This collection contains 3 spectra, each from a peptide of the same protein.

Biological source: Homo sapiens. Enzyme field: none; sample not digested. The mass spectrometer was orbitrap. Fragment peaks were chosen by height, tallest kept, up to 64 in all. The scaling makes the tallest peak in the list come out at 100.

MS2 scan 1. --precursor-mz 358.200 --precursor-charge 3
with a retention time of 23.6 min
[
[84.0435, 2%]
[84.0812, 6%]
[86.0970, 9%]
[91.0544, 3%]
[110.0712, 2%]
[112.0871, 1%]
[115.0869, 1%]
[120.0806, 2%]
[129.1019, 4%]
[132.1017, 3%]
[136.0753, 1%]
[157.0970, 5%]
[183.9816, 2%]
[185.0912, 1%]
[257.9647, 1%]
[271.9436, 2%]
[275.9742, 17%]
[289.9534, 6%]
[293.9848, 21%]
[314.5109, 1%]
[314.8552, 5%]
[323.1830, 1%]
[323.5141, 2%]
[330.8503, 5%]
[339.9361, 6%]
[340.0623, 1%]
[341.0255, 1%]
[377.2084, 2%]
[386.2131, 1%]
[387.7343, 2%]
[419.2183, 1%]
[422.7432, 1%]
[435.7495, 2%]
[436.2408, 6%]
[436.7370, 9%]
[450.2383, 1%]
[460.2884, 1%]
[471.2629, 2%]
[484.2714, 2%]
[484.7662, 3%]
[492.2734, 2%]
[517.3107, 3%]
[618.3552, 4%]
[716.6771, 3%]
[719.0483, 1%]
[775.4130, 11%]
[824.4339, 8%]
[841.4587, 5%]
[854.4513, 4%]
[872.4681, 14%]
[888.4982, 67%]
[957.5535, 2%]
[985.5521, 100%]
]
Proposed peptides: {"SPNRTGARTL": "99%"}
Peaks accounted for:
  86.0970 Imm-L/I
  112.0871 Imm-R-NH3
  132.1017 y1
  157.0970 a2
  185.0912 b2
  386.2131 RTGA internal
  387.7343 y7(2+)
  435.7495 y8-H2O(2+)
  436.2408 y8-NH3(2+)
  460.2884 y4
  484.2714 y9-H2O(2+)
  484.7662 y9-NH3(2+)
  517.3107 y5
  618.3552 y6
  888.4982 y8
  985.5521 y9

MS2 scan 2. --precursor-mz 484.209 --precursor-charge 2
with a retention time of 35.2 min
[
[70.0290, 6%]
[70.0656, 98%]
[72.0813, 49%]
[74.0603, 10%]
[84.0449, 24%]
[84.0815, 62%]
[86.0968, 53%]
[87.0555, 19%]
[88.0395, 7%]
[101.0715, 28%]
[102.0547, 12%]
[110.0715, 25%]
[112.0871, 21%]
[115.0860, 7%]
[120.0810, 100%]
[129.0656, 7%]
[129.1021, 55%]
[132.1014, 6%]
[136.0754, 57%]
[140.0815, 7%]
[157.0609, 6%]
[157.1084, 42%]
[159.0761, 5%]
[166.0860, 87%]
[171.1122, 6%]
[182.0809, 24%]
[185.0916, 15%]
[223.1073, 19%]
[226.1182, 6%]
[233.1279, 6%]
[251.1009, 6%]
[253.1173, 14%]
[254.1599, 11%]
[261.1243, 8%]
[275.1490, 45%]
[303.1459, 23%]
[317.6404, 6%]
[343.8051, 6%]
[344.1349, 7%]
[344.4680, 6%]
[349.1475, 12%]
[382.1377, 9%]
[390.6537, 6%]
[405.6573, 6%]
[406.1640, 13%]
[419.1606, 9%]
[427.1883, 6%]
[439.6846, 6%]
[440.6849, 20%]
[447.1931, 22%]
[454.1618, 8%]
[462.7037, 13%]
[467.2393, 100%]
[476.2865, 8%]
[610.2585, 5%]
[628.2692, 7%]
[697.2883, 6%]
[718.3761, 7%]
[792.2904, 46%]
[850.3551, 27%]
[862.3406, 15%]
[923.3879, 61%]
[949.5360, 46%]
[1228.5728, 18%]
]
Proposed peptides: {"SPQNSNSSF": "99%"}
Peaks accounted for:
  70.0656 Imm-P
  84.0449 Imm-Q-NH3
  87.0555 Imm-N
  101.0715 Imm-Q
  120.0810 Imm-F
  166.0860 y1
  185.0916 b2
  253.1173 y2
  427.1883 b4
  610.2585 b6-H2O
  628.2692 b6
  697.2883 b7-H2O

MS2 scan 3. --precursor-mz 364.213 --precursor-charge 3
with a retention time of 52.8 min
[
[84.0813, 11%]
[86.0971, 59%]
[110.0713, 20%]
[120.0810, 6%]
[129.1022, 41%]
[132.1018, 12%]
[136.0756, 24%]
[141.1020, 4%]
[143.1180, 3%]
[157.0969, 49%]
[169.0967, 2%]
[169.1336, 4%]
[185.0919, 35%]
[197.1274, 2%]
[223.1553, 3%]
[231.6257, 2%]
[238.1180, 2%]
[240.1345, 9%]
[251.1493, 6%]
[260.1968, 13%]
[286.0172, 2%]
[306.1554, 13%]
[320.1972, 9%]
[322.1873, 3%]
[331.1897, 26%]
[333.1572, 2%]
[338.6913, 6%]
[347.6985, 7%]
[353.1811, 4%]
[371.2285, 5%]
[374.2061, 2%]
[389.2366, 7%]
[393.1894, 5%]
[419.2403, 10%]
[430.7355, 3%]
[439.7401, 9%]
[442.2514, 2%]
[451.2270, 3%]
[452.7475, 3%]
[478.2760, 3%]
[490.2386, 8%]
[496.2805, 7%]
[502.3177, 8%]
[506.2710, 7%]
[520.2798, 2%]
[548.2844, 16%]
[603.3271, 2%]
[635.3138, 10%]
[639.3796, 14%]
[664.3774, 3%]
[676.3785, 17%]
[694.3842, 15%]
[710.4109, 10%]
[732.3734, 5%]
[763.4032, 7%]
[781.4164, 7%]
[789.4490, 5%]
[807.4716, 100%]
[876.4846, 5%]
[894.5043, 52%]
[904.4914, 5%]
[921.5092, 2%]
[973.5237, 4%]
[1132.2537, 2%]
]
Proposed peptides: {"VPSPAHIEKL": "99%"}
Peaks accounted for:
  84.0813 Imm-K-NH3
  86.0971 Imm-L/I
  110.0713 Imm-H
  132.1018 y1
  141.1020 PA-CO internal
  157.0969 PS-CO internal
  169.0967 PA internal
  169.1336 a2
  185.0919 PS internal
  197.1274 b2
  223.1553 HI-CO internal
  251.1493 HI internal
  260.1968 y2
  306.1554 PAH internal
  320.1972 y5(2+)
  322.1873 AHI internal
  331.1897 y9(3+)
  353.1811 PSPA internal
  371.2285 y3-H2O
  389.2366 y3
  393.1894 SPAH internal
  419.2403 PAHI internal
  451.2270 AHIE internal
  490.2386 PSPAH internal
  496.2805 y9(2+)
  502.3177 y4
  548.2844 PAHIE internal
  603.3271 PSPAHI internal
  639.3796 y5
  676.3785 PAHIEK internal
  710.4109 y6
  789.4490 y7-H2O
  807.4716 y7
  876.4846 y8-H2O
  894.5043 y8

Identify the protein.
Putative Polycomb group protein ASXL2 (ASXL2, Q76L83).

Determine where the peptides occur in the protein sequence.
SPQNSNSSF (224-232), SPNRTGARTL (648-657), VPSPAHIEKL (792-801).

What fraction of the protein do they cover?
2% (29 of 1435 residues).